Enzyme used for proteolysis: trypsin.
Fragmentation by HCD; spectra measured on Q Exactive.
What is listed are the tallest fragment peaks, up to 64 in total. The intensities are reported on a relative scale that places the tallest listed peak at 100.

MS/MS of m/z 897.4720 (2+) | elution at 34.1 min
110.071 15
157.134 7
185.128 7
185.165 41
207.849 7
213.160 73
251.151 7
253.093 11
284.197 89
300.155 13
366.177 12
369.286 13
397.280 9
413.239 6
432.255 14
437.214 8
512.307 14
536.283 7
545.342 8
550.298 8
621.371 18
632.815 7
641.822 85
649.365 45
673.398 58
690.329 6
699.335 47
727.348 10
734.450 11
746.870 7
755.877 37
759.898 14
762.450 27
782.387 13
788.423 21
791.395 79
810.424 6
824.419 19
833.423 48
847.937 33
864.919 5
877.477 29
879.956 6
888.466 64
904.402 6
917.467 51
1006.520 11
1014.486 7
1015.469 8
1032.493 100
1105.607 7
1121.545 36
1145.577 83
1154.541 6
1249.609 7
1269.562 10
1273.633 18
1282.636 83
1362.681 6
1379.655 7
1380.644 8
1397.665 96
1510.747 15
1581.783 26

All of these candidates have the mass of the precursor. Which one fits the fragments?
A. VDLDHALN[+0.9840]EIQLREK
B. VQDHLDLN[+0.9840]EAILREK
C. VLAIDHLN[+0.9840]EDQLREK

C = VLAIDHLN[+0.9840]EDQLREK.

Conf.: high
Peak labels: imm. H (110.07); LA-CO internal (157.13); LA internal (185.13); a2 (185.17); b2 (213.16); HL internal (251.15); DH internal (253.09); b3 (284.20); AID internal (300.16); IDH internal (366.18); a4 (369.29); b4 (397.28); LAID internal (413.24); y3 (432.26); AIDH internal (437.21); b5 (512.31); y4 (545.34); a6 (621.37); y10-H2O 2+ (632.82); y10 2+ (641.82); b6 (649.37); y5 (673.40); y11-H2O 2+ (690.33); y11 2+ (699.34); a7 (734.45); y12-H2O 2+ (746.87); y12 2+ (755.88); b13 2+ (759.90); b7 (762.45); y13-H2O 2+ (782.39); y6 (788.42); y13 2+ (791.40); b14 2+ (824.42); y14 2+ (847.94); b8 (877.48); parent-H2O 2+ (888.47); y7 (917.47); b9 (1006.52); y8-H2O (1014.49); y8-NH3 (1015.47); y8 (1032.49); b10 (1121.55); y9 (1145.58); b11 (1249.61); y10 (1282.64); b12 (1362.68); y11-H2O (1379.66); y11-NH3 (1380.64); y11 (1397.67); y12 (1510.75); y13 (1581.78)